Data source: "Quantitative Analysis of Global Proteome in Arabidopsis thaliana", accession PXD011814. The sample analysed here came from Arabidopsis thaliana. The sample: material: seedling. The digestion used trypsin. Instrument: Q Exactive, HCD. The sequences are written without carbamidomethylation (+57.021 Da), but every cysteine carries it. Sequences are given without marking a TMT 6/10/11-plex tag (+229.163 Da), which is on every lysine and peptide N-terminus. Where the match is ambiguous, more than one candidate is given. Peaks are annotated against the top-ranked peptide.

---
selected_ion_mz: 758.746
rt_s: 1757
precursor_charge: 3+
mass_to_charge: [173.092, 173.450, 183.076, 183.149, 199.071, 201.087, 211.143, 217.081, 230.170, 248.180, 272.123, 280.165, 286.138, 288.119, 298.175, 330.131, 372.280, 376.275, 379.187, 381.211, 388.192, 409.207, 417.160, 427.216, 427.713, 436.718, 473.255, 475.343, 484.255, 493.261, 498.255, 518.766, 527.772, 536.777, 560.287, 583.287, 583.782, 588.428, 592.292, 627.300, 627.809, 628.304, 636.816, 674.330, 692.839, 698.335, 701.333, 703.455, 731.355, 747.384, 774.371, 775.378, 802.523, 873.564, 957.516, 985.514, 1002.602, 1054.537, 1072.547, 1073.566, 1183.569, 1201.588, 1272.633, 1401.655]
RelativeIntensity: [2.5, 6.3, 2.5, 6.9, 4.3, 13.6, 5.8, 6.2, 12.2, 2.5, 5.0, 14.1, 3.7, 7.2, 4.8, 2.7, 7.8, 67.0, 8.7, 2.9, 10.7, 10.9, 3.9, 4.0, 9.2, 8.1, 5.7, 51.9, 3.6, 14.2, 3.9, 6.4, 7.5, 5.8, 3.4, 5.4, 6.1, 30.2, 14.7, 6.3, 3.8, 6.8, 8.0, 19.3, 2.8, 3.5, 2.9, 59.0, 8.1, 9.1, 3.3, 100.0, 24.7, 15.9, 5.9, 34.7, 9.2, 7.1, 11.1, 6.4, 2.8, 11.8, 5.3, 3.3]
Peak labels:
- y1, 376.275
- y2, 475.343
- y3, 588.428
- y4, 703.455
- y5, 802.523
- y6, 873.564
- y7, 1002.602
- b2, 473.255
- b3, 560.287
- b4, 674.330
- b5, 775.378
- b7, 985.514
- b8, 1072.547
- b9, 1201.588
- b10, 1272.633
- b8-H2O, 1054.537
- b9-H2O, 1183.569
- a5, 747.384
- a7, 957.516
- EA-CO internal, 173.092
- EA-H2O internal, 183.076
- PL-CO internal, 183.149
- SE-H2O internal, 199.071
- EA internal, 201.087
- PL internal, 211.143
- SE internal, 217.081
- AEA internal, 272.123
- PLS-H2O internal, 280.165
- AVD internal, 286.138
- SEA internal, 288.119
- PLS internal, 298.175
- EAE internal, 330.131
- SEAE internal, 417.160
- PLSE internal, 427.216
- PLSEA internal, 498.255
- PLSEAE internal, 627.300
- cleaved tag, 230.170
Call: QDSNTPLSEAEAVDLVK (0.99)
Formula: C92[13C]8H166N22[15N]2O35 | Monoisotopic mass: 2273.2157 Da | Intensity explained: 76% | Bonds covered: 14 of 16 | Protein: Proteasome subunit beta type-1 (PBF1, P42742) | Residues: 170-186 | Species: Arabidopsis thaliana | Precursor neutral mass: 2273.216 Da | Residues the ladder does not order: Q1-D2, P6-L7